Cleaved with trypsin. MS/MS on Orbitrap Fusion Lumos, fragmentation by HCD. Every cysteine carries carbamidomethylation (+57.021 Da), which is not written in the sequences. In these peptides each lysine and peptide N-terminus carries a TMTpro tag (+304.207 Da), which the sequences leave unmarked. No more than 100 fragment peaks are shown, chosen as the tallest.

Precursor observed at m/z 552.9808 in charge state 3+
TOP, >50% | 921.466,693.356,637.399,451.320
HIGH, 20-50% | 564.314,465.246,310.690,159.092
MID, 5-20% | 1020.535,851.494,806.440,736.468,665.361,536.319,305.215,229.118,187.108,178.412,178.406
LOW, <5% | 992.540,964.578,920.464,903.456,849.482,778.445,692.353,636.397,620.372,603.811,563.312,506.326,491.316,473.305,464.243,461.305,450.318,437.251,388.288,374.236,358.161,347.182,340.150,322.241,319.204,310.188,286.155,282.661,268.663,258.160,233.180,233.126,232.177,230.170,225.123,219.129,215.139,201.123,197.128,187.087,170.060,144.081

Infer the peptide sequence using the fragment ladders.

A neutral mass of 1655.921 Da follows from the precursor at m/z 552.9808 with charge 3+.

From the C-terminus, the y series, with water plus one proton (19.018) as its origin:
y1 451.320: +432.302 = K(+304.21)
y2 637.399: +186.079 = W
y3 736.468: +99.069 = V
y4 851.494: +115.026 = D
y5 964.578: +113.084 = L/I
Interval from the last y ion to the full peptide (MH+): 692.35 = an unassigned stretch

Here is the b series, read from the N-terminus and starting from a proton (1.007):
b1 465.246: +464.239 = C(+57.02) with the terminal +304.21
b2 564.314: +99.068 = V
b3 693.356: +129.042 = E
b4 806.440: +113.084 = L/I
b5 921.466: +115.026 = D
b6 1020.535: +99.069 = V
Step from the final b ion to the whole peptide (MH+ - H2O): 618.38 = tentatively K(+304.21) + W, order unknown

matched_peptide = CVELDVWK; calculated_mass = 1655.920 Da. The ladders do not distinguish L from I.

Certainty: 0.99
Fragment assignments: y1 +K = 451.320; y2 +W = 637.399; y2++ = 319.204; y3 +V = 736.468; y4 +D = 851.494; y5 +L = 964.578; b1 +C = 465.246; b2 +V = 564.314; b3 +E = 693.356; b4 +L = 806.440; b5 +D = 921.466; b6 +V = 1020.535; y2-NH3 = 620.372; y2-NH3++ = 310.690; b5-H2O = 903.456; a1 = 437.251; a2 = 536.319; a3 = 665.361; a4 = 778.445; a6 = 992.540; internal-VE-CO = 201.123; internal-VE = 229.118; internal-VW-CO = 258.160; internal-VW = 286.155; internal-ELD-H2O = 340.150; internal-ELD = 358.161; W immonium = 159.092; tag ion = 305.215